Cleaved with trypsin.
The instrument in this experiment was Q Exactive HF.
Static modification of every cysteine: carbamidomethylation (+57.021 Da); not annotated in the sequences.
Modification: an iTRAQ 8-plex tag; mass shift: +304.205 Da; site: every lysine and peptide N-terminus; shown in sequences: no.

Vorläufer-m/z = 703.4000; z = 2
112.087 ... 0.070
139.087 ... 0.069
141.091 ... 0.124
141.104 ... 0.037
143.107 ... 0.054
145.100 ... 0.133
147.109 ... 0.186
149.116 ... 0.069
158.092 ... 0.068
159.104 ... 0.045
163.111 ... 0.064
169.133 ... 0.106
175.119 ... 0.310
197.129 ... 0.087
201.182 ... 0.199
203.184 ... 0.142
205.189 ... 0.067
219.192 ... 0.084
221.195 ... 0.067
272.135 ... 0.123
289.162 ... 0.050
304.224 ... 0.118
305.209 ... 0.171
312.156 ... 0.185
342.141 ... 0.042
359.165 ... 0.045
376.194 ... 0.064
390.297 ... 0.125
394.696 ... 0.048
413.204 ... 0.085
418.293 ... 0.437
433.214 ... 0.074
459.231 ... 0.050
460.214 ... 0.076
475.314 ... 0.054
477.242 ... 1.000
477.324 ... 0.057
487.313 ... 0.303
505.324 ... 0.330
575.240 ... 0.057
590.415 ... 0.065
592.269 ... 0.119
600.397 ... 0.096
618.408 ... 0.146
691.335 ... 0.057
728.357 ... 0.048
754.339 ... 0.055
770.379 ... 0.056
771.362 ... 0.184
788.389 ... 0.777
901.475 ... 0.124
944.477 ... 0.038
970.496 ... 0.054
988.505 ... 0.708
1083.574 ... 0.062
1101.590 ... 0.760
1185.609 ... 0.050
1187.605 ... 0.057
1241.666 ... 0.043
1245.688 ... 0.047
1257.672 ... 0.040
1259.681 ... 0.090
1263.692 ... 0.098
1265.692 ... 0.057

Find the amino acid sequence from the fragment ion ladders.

Precursor: m/z 703.4000; charge: 2+; neutral mass: 1404.785 Da.

With water plus a proton (19.018) as the starting point, the y ladder from the C-terminus reads:
y1 175.119: +156.101 = R
y2 289.162: +114.043 = N
y3 376.194: +87.032 = S
y4 477.242: +101.048 = T
y5 592.269: +115.027 = D
y6 691.335: +99.066 = V
y7 788.389: +97.054 = P
y8 901.475: +113.086 = L/I
y9 988.505: +87.030 = S
Step from the last y ion to MH+: 417.29 = L/I with the terminal +304.21

b series (read from the N-terminus; start 1.007, a proton):
b1 418.293: +417.286 = L/I with the terminal +304.21
b2 505.324: +87.031 = S
b3 618.408: +113.084 = L/I

The spectrum matches ISIPVDTSNR, whose calculated mass is 1404.788 Da. The steps do not tell L from I, so the letters chosen there are not shown by the ladders.

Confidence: 99%
Matched peaks: [(175.12, "y1"), (289.16, "y2"), (376.19, "y3"), (477.24, "y4"), (592.27, "y5"), (691.34, "y6"), (788.39, "y7"), (394.70, "y7²⁺"), (901.48, "y8"), (988.51, "y9"), (418.29, "b1"), (505.32, "b2"), (618.41, "b3"), (158.09, "y1-NH3"), (272.14, "y2-NH3"), (359.17, "y3-NH3"), (459.23, "y4-H2O"), (460.21, "y4-NH3"), (575.24, "y5-NH3"), (770.38, "y7-H2O"), (771.36, "y7-NH3"), (970.50, "y9-H2O"), (487.31, "b2-H2O"), (600.40, "b3-H2O"), (390.30, "a1"), (590.42, "a3"), (169.13, "internal-PV-CO"), (197.13, "internal-PV"), (312.16, "internal-PVD"), (413.20, "internal-PVDT"), (112.09, "immonium R-NH3")]